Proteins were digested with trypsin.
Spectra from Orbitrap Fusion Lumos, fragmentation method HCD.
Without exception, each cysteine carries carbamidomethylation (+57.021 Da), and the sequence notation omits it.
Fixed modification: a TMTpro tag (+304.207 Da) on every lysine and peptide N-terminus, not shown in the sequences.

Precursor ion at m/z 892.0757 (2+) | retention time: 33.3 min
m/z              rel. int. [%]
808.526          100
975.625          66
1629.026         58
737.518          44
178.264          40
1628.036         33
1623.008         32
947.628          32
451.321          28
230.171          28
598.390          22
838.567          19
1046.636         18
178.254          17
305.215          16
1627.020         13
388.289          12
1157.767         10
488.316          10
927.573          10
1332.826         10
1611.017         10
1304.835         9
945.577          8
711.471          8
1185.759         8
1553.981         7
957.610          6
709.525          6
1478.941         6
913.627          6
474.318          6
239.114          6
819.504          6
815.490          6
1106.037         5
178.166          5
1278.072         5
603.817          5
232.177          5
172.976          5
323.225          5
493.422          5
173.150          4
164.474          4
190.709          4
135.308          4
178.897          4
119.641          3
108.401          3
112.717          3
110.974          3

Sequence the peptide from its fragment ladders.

The 2+ precursor ion, m/z 892.0757, has neutral mass 1782.137 Da.

y series (read from the C-terminus; start 19.018, water plus a proton):
y1 451.321: +432.303 = K(+304.21)
y2 598.390: +147.069 = F
y3 711.471: +113.081 = L/I
y4 808.526: +97.055 = P
y5 945.577: +137.051 = H
y6 1046.636: +101.059 = T
MH+ - last y ion: 736.51 = K(+304.21) with the terminal +304.21

b series, N-terminal residue first, counted from a proton (1.007):
b1 737.518: +736.511 = K(+304.21) with the terminal +304.21
b2 838.567: +101.049 = T
b3 975.625: +137.058 = H
b5 1185.759: +210.134 = perhaps L/I + P (order unknown)
b6 1332.826: +147.067 = F
From: last b ion; to: whole peptide (MH+ - H2O); difference: 432.31 = K(+304.21)

Match: KTHPLFK, calculated mass 1782.134 Da. Caveat: nothing in these steps tells L from I.

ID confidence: 99%
Identified fragments:
239.11 → internal-TH
305.22 → cleaved tag
451.32 → y1
598.39 → y2
709.53 → a1
711.47 → y3
737.52 → b1
808.53 → y4
838.57 → b2
945.58 → y5
947.63 → a3
957.61 → b3-H2O
975.63 → b3
1046.64 → y6
1157.77 → a5
1185.76 → b5
1304.84 → a6
1332.83 → b6